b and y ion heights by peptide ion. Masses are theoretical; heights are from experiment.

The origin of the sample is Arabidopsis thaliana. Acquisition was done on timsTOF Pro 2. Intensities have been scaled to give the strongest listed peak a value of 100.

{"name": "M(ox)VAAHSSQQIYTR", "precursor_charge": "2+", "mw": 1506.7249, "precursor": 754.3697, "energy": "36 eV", "msms": [[318.1482,47,"b3"],[439.2299,55,"y3"],[526.2442,46,"b5"],[552.3140,37,"y4"],[613.2762,49,"b6"],[680.3726,81,"y5"],[700.3083,60,"b7"],[808.4312,47,"y6"],[828.3669,49,"b8"],[982.4952,48,"y8"],[1119.5542,100,"y9"],[1190.5913,41,"y10"],[1232.5729,35,"b11"]]}

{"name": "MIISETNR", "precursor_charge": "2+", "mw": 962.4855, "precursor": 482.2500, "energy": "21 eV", "msms": [[245.1318,60,"b2"],[358.2159,32,"b3"],[390.2096,68,"y3"],[519.2521,54,"y4"],[606.2842,80,"y5"],[719.3682,100,"y6"],[832.4523,40,"y7"]]}

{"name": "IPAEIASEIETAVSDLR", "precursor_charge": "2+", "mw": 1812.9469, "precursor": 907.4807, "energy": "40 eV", "msms": [[490.2620,100,"y4"],[524.3079,53,"b5"],[761.4152,63,"y7"],[890.4578,46,"y8"],[924.5037,20,"b9"],[1003.5419,72,"y9"],[1132.5845,57,"y10"],[1219.6165,61,"y11"]]}

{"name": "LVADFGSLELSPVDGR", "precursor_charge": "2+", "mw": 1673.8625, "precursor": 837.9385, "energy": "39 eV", "msms": [[347.1674,61,"y3"],[399.2238,100,"b4"],[543.2885,68,"y5"],[546.2922,72,"b5"],[630.3206,73,"y6"],[743.4046,14,"y7"],[872.4472,51,"y8"],[932.4724,58,"b9"],[985.5313,46,"y9"],[1045.5564,40,"b10"],[1129.5848,80,"y11"],[1132.5885,21,"b11"],[1391.6802,38,"y13"],[1462.7173,47,"y14"]]}